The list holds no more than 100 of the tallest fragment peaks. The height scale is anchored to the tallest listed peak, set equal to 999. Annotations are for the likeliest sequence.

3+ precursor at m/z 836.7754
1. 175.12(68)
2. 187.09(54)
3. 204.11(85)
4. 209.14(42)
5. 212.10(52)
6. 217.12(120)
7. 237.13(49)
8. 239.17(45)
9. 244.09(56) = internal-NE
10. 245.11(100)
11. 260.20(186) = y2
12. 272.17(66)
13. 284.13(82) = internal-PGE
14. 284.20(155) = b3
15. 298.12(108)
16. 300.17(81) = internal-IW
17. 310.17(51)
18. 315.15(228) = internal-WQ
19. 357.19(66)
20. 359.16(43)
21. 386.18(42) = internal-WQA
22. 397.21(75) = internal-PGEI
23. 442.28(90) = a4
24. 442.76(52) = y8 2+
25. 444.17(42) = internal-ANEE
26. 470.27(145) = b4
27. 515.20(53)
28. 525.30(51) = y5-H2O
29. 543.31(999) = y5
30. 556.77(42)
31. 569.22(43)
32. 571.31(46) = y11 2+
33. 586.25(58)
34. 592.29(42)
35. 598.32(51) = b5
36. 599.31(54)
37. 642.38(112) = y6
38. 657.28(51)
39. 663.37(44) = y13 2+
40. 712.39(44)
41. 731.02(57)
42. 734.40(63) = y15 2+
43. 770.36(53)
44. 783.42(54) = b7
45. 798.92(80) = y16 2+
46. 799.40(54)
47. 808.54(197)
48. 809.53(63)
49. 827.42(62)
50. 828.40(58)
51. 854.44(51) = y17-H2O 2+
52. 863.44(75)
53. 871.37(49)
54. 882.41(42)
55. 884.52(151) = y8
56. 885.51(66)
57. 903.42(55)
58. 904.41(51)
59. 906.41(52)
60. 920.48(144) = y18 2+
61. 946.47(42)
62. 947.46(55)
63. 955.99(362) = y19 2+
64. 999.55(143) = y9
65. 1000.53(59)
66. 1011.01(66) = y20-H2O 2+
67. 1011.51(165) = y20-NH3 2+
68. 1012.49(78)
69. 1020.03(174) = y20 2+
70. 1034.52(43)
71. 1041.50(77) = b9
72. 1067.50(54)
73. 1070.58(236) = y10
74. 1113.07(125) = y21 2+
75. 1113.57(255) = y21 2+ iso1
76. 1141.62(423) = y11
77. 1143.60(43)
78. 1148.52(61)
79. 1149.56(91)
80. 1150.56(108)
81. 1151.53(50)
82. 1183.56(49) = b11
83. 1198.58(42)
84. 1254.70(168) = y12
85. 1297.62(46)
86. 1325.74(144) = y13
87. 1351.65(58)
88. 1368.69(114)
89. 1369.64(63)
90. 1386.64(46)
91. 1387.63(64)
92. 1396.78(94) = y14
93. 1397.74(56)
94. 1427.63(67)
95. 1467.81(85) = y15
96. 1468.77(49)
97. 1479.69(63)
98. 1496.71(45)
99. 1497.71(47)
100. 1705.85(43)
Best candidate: IGIWQANEEAAALAADNKVPGEIK
P(correct): 99%
Modifications: none | Error: +0.9 ppm | Matched intensity: 60%

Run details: Sample organism: Maribacter sp. MAR_2009_72. Recorded for this sample: strain: MAR_2009_72 (DSM 29384); material: cells; medium: HaHa_100V with 0.3 g/L casamino acids; treatment: galactose; dose: 2 g/L; time: harvest at OD600 0.25. The sample was digested using trypsin. These are HCD spectra acquired on Q Exactive HF.